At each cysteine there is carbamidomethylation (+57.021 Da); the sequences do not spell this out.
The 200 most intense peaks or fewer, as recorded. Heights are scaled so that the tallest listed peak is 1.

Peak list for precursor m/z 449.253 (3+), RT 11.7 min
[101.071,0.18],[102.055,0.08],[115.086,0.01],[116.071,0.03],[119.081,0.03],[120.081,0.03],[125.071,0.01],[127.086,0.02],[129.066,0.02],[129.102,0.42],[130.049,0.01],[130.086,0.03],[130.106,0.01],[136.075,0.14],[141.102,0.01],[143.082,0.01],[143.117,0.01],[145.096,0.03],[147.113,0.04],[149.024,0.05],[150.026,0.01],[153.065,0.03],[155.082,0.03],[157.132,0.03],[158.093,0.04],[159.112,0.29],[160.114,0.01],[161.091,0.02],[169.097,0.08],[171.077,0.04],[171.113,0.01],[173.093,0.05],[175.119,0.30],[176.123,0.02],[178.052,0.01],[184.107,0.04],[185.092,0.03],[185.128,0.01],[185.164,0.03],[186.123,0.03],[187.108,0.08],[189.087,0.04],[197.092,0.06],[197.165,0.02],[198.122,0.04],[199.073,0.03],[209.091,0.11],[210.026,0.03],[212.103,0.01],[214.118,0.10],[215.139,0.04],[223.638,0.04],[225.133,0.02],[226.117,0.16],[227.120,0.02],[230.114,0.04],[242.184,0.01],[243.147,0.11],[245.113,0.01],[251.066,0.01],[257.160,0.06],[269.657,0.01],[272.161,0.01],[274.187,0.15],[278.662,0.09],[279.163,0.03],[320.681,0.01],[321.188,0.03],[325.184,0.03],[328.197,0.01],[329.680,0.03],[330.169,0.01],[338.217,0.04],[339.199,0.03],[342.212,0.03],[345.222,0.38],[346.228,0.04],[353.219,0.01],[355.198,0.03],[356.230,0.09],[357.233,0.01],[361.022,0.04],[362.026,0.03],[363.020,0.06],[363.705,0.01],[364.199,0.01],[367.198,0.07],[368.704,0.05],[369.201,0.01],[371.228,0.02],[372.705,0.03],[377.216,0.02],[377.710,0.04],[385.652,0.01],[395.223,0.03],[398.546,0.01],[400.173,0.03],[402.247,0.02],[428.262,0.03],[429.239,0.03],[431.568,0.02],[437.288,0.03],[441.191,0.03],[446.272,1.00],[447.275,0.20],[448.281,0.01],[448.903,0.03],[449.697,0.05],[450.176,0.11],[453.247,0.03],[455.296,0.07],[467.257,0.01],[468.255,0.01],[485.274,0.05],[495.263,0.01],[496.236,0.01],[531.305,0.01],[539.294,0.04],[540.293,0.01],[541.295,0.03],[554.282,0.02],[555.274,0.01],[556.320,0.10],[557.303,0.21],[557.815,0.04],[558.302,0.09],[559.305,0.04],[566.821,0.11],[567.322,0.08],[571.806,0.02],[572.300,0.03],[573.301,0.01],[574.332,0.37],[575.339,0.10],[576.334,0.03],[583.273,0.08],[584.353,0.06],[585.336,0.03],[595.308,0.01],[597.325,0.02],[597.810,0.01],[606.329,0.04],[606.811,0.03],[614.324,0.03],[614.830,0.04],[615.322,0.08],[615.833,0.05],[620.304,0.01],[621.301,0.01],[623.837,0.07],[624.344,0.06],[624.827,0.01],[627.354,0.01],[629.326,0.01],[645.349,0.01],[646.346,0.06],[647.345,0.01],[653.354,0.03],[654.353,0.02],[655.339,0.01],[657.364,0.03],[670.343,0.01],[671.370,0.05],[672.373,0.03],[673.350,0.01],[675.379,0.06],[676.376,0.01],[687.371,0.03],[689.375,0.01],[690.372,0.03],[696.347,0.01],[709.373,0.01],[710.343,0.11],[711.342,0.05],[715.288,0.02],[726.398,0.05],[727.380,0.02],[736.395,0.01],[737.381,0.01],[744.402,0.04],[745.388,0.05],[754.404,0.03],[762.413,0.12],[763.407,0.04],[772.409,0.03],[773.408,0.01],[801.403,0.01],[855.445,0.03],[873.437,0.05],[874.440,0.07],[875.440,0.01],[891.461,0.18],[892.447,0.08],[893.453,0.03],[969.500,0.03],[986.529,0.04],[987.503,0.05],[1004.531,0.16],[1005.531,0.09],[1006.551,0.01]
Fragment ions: 101.071 immonium Q, 102.055 immonium E, 143.117 internal AV-28, 145.096 internal TA-28, 155.082 internal TA-18, 158.093 y1-17, 161.091 internal ST-28, 171.077 internal ST-18, 171.113 internal AV, 173.093 internal TA, 175.119 y1, 176.123 y1 isotope, 186.123 a2, 189.087 internal ST, 197.092 b2-17, 212.103 internal TQ-18, 214.118 b2, 223.638 y4^2+, 230.114 internal TQ, 242.184 internal KL, 257.160 y2-17, 272.161 internal TAV, 274.187 y2, 278.662 y5-18^2+, 279.163 y5-18^2+ isotope, 325.184 b3-17, 328.197 y3-17, 329.680 y6-17^2+, 342.212 b3, 345.222 y3, 346.228 y3 isotope, 353.219 internal KLE-18, 356.230 internal NKL, 357.233 internal NKL isotope, 371.228 internal KLE, 372.705 y7-18^2+, 377.710 b7-18^2+, 428.262 y4-18, 429.239 y4-17, 437.288 b4-18, 446.272 y4, 447.275 y4 isotope, 448.281 y4 2nd isotope, 455.296 b4, 485.274 internal NKLE, 556.320 y5-18, 557.303 y5-17, 557.815 y10-18^2+, 558.302 y5-17 isotope, 559.305 y5-17 2nd isotope, 566.821 y10^2+, 567.322 y10^2+ isotope, 574.332 y5, 575.339 y5 isotope, 614.830 y11-18^2+, 615.322 y11-17^2+, 623.837 y11^2+, 624.344 y11^2+ isotope, 653.354 b6-18, 654.353 b6-18 isotope, 657.364 y6-18, 671.370 b6, 672.373 b6 isotope, 675.379 y6, 676.376 y6 isotope, 744.402 y7-18, 745.388 y7-17, 754.404 b7-18, 762.413 y7, 772.409 b7, 773.408 b7 isotope, 873.437 y8-18, 874.440 y8-17, 875.440 y8-17 isotope, 891.461 y8, 986.529 y9-18, 987.503 y9-17, 1004.531 y9, 1005.531 y9 isotope
Likeliest peptide: VNKLESTQTAVR
Reliability: 99%
Modified residues: none | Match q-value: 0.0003 | Species: Bacillus subtilis | Stretches of unproven order: none

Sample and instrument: The sample was sourced from Bacillus subtilis. Cell pellets lysed in urea/CTAB buffer, proteins embedded in photopolymerised polyacrylamide plugs, reduced, alkylated, in-gel trypsin digestion; nanoLC C18 (nanoACQUITY) coupled to Q Exactive Plus, positive mode, top-10 data-dependent HCD. Recorded for this sample: strain: NCIB3610. Digest: trypsin.